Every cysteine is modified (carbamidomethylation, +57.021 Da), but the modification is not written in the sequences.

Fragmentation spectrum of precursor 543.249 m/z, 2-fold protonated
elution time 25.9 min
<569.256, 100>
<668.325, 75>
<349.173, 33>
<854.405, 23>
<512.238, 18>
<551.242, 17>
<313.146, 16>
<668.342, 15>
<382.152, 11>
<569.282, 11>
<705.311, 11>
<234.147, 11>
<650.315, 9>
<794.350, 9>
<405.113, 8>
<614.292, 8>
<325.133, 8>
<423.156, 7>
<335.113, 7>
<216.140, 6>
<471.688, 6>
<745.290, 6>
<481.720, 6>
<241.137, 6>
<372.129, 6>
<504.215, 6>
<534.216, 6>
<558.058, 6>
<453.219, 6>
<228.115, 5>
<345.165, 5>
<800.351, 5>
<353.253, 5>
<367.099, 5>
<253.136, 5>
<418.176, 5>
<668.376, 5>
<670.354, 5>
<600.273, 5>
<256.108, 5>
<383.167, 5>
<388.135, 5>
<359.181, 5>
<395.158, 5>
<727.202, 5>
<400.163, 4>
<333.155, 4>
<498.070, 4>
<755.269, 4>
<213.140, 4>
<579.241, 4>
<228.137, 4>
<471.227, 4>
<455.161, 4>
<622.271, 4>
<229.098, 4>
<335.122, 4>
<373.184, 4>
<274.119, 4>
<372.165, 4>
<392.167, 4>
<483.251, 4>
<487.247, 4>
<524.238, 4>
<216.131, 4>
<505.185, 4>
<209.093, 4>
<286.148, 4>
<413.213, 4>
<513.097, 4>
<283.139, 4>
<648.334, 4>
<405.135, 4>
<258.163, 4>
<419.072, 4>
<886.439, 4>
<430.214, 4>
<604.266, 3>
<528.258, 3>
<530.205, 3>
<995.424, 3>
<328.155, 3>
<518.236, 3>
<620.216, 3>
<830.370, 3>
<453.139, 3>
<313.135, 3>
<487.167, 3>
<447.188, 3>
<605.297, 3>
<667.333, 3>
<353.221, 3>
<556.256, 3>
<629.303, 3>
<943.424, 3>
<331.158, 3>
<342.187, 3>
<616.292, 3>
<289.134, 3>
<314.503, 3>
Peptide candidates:
#1 GSSWVGYDSK - 0.99
Modifications: none; Theoretical neutral mass: 1084.4825 Da; Explained intensity: 45%; Bond coverage: 7 of 9; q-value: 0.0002; Order not shown by the fragments: G1-S2, S9-K10
Fragment matches: y2-H2O (216.13); y2 (234.15); internal-SW-H2O (256.11); internal-SW (274.12); y3-H2O (331.16); y3 (349.17); b4-H2O (400.16); b4 (418.18); internal-GYDS (423.16); internal-SWVG (430.21); y8 2+ (471.23); y4 (512.24); y5-H2O (551.24); b6-H2O (556.26); y5 (569.26); y6-H2O (650.32); y6 (668.33); y7 (854.41)

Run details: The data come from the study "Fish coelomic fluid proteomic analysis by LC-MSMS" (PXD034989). Proteins were digested with trypsin. Run on timsTOF Pro.